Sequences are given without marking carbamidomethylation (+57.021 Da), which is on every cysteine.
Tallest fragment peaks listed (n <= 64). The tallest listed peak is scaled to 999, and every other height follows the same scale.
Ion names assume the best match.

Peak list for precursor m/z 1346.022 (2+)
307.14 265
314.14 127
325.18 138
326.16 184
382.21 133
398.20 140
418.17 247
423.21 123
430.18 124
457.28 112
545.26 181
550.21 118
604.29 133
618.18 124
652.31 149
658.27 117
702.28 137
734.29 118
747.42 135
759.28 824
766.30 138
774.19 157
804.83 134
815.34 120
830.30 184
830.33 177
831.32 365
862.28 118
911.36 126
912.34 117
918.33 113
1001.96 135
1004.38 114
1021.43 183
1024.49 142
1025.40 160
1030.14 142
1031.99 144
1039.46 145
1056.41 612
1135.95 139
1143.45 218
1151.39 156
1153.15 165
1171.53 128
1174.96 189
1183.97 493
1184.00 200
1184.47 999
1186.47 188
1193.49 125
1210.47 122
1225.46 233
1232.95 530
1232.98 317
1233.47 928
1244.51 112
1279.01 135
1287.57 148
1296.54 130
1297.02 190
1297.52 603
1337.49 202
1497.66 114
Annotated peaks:
y2 +CK: 307.14
y5 +CYE: 759.28
y6 +A: 830.33
y8 +PE: 1056.41
y9 +S: 1143.45
y21^2: 1232.98
b9: 1004.38
y3-H2O: 418.17
y21-H3PO4^2: 1183.97
b10-H3PO4: 1021.43
prec-H3PO4^2: 1297.02
prec-NH3^2: 1337.49
SPE internal: 314.14
y21-H3PO4^2 13C: 1184.47
Peptide candidates:
1. PEPPVS(ph)GEMDDNSLSPEACYECK	toss-up, 55%
2. PEPPVSGEMDDNS(ph)LSPEACYECK	long shot, 25%
3. PEPPVSGEMDDNSLS(ph)PEACYECK	long shot, 5%
Organism: Homo sapiens
Measured neutral mass: 2690.029 Da

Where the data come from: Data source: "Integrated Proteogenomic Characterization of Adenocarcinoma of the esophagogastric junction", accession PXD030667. Species: Homo sapiens. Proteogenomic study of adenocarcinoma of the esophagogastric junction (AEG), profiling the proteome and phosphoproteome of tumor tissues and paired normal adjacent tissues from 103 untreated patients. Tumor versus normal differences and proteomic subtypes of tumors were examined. The peptides result from digestion with trypsin. Instrument of acquisition: autoflex.